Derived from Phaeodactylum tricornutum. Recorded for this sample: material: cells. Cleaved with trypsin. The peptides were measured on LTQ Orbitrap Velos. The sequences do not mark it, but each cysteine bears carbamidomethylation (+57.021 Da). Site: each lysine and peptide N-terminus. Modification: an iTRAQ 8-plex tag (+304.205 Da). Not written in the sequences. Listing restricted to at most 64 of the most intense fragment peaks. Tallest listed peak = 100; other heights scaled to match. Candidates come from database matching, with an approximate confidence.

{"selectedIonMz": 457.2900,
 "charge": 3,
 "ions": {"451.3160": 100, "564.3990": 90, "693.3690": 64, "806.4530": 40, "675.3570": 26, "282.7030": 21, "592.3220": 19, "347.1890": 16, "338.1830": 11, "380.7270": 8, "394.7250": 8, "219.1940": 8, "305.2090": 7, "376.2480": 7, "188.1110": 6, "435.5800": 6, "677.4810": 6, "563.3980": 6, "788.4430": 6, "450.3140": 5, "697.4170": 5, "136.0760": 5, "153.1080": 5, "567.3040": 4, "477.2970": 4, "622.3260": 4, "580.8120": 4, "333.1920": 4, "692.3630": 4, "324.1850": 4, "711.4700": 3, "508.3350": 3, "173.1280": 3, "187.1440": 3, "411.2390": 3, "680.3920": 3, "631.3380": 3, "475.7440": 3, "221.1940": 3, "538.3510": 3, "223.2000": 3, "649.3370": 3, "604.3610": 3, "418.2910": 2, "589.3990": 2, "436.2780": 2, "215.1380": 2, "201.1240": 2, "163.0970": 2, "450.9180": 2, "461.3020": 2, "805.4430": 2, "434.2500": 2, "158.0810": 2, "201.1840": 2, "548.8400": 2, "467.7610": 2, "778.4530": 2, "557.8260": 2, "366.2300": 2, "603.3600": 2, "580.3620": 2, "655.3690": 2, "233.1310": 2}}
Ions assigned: 451.3160 y1 +K | 564.3990 y2 +L | 282.7030 y2(2+) | 677.4810 y3 +I | 376.2480 b1 +A | 477.2970 b2 +T | 592.3220 b3 +D | 693.3690 b4 +T | 806.4530 b5 +I | 675.3570 b4-18 | 788.4430 b5-18 | 778.4530 a5 | 187.1440 internal TI-28 | 215.1380 internal TI | 305.2090 intact tag
Likeliest peptide: ATDTILK
Probability correct: 0.99
Molecular formula: C47[13C]14H108N14[15N]2O18 | Theoretical neutral mass: 1368.8438 Da | Mass error: +3.2 ppm | Backbone bonds with an ion: 6 of 6 | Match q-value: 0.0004 | Precursor neutral mass: 1368.848 Da | Order not shown by the fragments: none